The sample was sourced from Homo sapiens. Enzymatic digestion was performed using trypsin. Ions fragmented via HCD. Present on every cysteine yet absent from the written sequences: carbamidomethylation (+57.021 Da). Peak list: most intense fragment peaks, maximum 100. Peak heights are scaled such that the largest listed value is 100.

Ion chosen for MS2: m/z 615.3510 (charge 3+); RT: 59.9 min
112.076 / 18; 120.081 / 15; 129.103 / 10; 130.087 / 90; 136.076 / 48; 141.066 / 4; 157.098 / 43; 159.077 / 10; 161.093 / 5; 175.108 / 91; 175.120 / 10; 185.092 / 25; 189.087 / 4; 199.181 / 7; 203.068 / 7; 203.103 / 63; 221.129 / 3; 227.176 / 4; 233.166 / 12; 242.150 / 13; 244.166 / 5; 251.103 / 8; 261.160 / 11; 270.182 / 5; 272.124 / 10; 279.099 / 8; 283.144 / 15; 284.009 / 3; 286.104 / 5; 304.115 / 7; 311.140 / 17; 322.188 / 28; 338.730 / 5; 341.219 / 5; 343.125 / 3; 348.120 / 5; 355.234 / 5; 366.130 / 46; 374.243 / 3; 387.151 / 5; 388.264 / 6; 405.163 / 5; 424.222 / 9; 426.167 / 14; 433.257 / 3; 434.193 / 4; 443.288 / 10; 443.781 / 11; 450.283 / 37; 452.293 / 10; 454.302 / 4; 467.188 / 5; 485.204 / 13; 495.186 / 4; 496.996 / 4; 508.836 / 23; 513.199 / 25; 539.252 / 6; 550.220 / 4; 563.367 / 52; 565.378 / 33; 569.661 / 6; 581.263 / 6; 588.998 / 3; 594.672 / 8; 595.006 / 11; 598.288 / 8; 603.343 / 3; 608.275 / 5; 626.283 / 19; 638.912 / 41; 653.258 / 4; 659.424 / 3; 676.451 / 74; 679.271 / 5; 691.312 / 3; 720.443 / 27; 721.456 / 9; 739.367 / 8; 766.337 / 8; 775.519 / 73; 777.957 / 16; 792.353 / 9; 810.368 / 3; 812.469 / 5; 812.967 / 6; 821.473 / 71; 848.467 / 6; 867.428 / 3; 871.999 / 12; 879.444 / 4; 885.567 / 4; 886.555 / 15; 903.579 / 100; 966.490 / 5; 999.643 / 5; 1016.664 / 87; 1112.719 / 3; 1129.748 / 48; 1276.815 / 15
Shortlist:
  TTSDYFLLQVLLKFR (confidence 99%)
Modified residues: none; Cleavages seen: 14 of 14; Protein: SUMO-activating enzyme subunit 1 (SAE1, Q9UBE0); Position in protein: 236-250; Neutral mass: 1843.031 Da; Residues the ladder does not order: none
Peaks accounted for: y1+ = 175.120 | y2+ = 322.188 | y3+ = 450.283 | y4+ = 563.367 | y5+ = 676.451 | y5++ = 338.730 | y6+ = 775.519 | y6++ = 388.264 | y7+ = 903.579 | y7++ = 452.293 | y8+ = 1016.664 | y8++ = 508.836 | y9+ = 1129.748 | y9++ = 565.378 | y10+ = 1276.815 | y10++ = 638.912 | y11++ = 720.443 | y12++ = 777.957 | y13++ = 821.473 | y14++ = 871.999 | b2+ = 203.103 | b4+ = 405.163 | y3-NH3+ = 433.257 | y5-NH3+ = 659.424 | y7-NH3+ = 886.555 | y7-NH3++ = 443.781 | y8-NH3+ = 999.643 | y9-NH3+ = 1112.719 | y13-H2O++ = 812.469 | y13-NH3++ = 812.967 | b2-H2O+ = 185.092 | b3-H2O+ = 272.124 | b4-H2O+ = 387.151 | b5-H2O+ = 550.220 | b7-H2O+ = 810.368 | a2+ = 175.108 | internal TS-CO = 161.093 | internal TS = 189.087 | internal LL-CO = 199.181 | internal SD = 203.068 | internal LL = 227.176 | internal FL-CO = 233.166 | internal LQ = 242.150 | internal DY-CO = 251.103 | internal FL = 261.160 | internal DY = 279.099 | internal YF-CO = 283.144 | internal TSD-H2O = 286.104 | internal TSD = 304.115 | internal YF = 311.140 | internal LQV = 341.219 | internal SDY-H2O = 348.120 | internal LLQ = 355.234 | internal SDY = 366.130 | internal FLL = 374.243 | internal YFL = 424.222 | internal DYF = 426.167 | internal LLQV = 454.302 | internal SDYF = 513.199 | internal DYFL = 539.252 | imm(F) = 120.081 | imm(Y) = 136.076